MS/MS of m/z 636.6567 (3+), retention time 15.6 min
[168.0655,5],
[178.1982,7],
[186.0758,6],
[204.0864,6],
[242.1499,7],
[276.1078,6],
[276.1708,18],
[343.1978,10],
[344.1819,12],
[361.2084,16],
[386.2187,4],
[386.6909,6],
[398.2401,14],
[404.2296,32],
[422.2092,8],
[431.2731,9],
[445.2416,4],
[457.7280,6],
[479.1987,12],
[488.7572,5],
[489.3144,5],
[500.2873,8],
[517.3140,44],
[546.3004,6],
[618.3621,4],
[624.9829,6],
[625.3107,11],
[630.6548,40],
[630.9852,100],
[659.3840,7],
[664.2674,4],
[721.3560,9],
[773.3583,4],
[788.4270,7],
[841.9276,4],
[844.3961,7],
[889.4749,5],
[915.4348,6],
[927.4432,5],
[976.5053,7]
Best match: QPLQHDAAASTELDKRQ
Probability: 0.99
Alternatives: none found
Modified residues: none; Chemical formula: C79H130N26O29; Theoretical neutral mass: 1906.9497 Da; Error: -0.7 ppm; Matched intensity: 54%; Protein: Uncharacterized protein (PHYPA_012569, A0A2K1K2U7); Location: 87-103
Peak labels: 242.1499 = int(LQ), 344.1819 = int(TEL), 386.6909 = b7-H2O 2+, 422.2092 = b8-H2O 2+, 431.2731 = y3, 445.2416 = y7 2+, 457.7280 = b9-H2O 2+, 488.7572 = y8 2+, 546.3004 = y4, 630.6548 = prec-H2O 3+, 630.9852 = prec-NH3 3+, 659.3840 = y5, 721.3560 = y13 2+, 773.3583 = b7-NH3, 788.4270 = y6, 841.9276 = y15 2+, 844.3961 = b8-NH3, 889.4749 = y7, 915.4348 = b9-NH3, 976.5053 = y8

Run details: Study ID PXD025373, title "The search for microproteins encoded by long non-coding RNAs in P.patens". organism=Physcomitrium patens. Endogenous peptide extraction as described previously; LC-MS/MS on a Q Exactive HF. Sample details: material: gametophore; extract: endogenous peptides. Undigested sample; no protease applied. Measured on Q Exactive HF (HCD).